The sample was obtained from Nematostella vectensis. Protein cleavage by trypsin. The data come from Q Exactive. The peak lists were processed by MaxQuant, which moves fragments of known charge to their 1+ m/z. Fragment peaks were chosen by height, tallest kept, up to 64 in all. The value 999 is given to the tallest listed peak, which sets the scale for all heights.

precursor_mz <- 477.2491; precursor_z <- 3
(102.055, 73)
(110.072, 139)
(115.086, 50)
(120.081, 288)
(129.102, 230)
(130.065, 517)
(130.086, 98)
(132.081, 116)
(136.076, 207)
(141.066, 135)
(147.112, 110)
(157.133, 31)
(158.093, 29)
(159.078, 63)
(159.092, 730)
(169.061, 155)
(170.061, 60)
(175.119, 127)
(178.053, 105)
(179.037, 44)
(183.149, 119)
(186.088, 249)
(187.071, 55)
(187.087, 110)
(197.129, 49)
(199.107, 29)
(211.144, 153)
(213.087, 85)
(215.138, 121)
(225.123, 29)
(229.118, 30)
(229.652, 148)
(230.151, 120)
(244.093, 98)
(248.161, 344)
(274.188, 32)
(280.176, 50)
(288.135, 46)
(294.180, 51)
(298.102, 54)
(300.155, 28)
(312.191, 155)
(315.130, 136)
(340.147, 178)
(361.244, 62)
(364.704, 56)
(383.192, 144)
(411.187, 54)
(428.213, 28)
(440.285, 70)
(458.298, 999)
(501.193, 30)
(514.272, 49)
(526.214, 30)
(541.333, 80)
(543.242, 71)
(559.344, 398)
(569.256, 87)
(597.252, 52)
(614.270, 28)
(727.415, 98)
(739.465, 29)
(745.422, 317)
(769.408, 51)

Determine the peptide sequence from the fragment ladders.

Precursor at m/z 477.2491 and 3+, hence neutral mass 1428.725 Da.

With water plus a proton (19.018) as the starting point, the y ladder from the C-terminus reads:
y1 147.112: +128.094 = K
y2 248.161: +101.049 = T
y3 361.244: +113.083 = L/I
y4 458.298: +97.054 = P
y5 559.344: +101.046 = T
y6 745.422: +186.078 = W
MH+ exceeds the last y ion by 684.31, corresponding to a gap, not read here

The b ladder begins at 1.007 (a proton) and is read from the N-terminus:
b2 186.088: +185.081 = a gap consistent with A + N, or G + Q
b3 315.130: +129.042 = E
b4 428.213: +113.083 = L/I
b5 543.242: +115.029 = D

Given the precursor mass, the b ion at 543.242 and the y ion at 745.422 break bonds that are 142.08 apart: tentatively A + A

Combined: [185.081]ELD[142.08]WTPLTK. These steps give only the mass of each gap. I and L are not distinguished.

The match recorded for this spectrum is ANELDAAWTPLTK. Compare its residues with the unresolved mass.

AN weighs 185.080, for the gap of 185.081.
AA weighs 142.074, for the gap of 142.08.
Peptide mass: 1428.725 Da (calculated).

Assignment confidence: 99%
Matched peaks: 147.112 y1 | 248.161 y2 | 361.244 y3 | 458.298 y4 | 229.652 y4++ | 559.344 y5 | 280.176 y5++ | 745.422 y6 | 186.088 b2 | 315.130 b3 | 428.213 b4 | 543.242 b5 | 129.102 y1-H2O | 130.086 y1-NH3 | 230.151 y2-H2O | 440.285 y4-H2O | 541.333 y5-H2O | 727.415 y6-H2O | 364.704 y6-NH3++ | 169.061 b2-NH3 | 298.102 b3-NH3 | 411.187 b4-NH3 | 526.214 b5-NH3 | 597.252 b6-NH3 | 158.093 a2 | 159.078 internal DA-CO | 183.149 internal PL-CO | 187.071 internal DA | 197.129 internal LT-H2O | 199.107 internal TP | 211.144 internal PL | 215.138 internal LT | 229.118 internal LD | 244.093 internal NE | 288.135 internal WT | 294.180 internal TPL-H2O | 300.155 internal LDA | 312.191 internal TPL | 102.055 Imm-E | 159.092 Imm-W